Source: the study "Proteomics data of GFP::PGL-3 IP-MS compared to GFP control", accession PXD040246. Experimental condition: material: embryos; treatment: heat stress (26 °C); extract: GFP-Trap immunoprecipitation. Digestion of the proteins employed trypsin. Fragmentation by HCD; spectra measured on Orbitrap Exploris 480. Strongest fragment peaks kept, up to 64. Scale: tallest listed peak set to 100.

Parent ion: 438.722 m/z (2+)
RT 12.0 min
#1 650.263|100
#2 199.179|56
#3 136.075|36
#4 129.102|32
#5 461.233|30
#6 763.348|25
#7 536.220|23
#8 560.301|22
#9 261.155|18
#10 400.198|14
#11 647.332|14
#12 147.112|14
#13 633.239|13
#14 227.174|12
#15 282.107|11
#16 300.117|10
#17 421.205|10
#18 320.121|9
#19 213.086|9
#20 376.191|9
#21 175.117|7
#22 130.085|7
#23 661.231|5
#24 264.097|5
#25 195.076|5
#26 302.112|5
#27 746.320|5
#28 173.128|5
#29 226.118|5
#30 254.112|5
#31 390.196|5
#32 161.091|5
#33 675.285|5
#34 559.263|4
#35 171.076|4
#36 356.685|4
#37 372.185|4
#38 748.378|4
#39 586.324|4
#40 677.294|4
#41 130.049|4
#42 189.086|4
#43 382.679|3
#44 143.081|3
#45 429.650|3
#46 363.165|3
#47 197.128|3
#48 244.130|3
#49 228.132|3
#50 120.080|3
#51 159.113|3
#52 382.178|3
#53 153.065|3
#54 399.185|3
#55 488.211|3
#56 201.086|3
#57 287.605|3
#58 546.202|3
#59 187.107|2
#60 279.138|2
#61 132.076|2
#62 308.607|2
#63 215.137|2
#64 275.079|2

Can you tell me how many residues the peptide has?
Number of residues: 7.

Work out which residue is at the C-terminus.
Arginine, written R.

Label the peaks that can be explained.
y1 = 175.117, y3 = 376.191, y4 = 536.220, y5 = 650.263, y6 = 763.348, y6(2+) = 382.178, b2 = 227.174, y5-NH3 = 633.239, y6-NH3 = 746.320, a2 = 199.179, internal LN = 228.132, internal NC(cam) = 275.079

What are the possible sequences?
* LLNC(cam)SNR (0.99)

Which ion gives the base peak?
m/z 650.263, ion y5, the last 5 residues (NCSNR), charge 1+.